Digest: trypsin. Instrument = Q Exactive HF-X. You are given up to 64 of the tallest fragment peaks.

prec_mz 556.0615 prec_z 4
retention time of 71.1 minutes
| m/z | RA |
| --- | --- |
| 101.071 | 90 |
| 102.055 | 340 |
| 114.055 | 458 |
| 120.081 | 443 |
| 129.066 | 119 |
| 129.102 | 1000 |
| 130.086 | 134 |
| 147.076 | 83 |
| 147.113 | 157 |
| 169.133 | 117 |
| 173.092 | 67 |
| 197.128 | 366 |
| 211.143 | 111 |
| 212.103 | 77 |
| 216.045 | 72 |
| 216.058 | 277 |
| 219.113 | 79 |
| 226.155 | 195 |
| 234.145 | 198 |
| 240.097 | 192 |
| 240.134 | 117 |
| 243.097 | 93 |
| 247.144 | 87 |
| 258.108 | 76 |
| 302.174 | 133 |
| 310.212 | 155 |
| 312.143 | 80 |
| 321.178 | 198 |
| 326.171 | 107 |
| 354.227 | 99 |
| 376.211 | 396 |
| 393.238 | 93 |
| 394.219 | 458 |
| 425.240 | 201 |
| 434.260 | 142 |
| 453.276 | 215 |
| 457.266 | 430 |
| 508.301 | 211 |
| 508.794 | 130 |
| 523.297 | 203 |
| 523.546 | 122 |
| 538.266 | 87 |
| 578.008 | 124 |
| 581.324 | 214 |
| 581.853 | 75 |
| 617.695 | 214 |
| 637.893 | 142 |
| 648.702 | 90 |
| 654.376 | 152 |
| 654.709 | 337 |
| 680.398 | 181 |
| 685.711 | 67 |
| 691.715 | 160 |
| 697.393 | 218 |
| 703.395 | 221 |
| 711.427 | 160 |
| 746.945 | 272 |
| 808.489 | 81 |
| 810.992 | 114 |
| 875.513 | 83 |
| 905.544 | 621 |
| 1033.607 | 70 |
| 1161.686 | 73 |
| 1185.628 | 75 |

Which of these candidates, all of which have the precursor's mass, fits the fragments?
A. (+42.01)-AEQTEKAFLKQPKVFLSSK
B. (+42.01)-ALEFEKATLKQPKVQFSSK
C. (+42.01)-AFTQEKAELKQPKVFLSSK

Answer: A, (+42.01)-AEQTEKAFLKQPKVFLSSK. b and y ion matches: 20 for A, 5 for B and 16 for C.

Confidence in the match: 99%
Peak identities: 101.071 -> immonium Q; 102.055 -> immonium E; 114.055 -> b1; 120.081 -> immonium F; 129.102 -> y1-H2O; 130.086 -> y1-NH3; 147.113 -> y1; 234.145 -> y2; 243.097 -> b2; 321.178 -> y3; 434.260 -> y4; 453.276 -> y8^2; 508.301 -> y9-H2O^2; 508.794 -> y9-NH3^2; 581.324 -> y5; 617.695 -> y16^3; 637.893 -> y11^2; 680.398 -> y6; 703.395 -> y18^3; 711.427 -> y12^2; 746.945 -> y13^2; 808.489 -> y7; 810.992 -> y14^2; 875.513 -> y15^2; 905.544 -> y8; 1033.607 -> y9; 1161.686 -> y10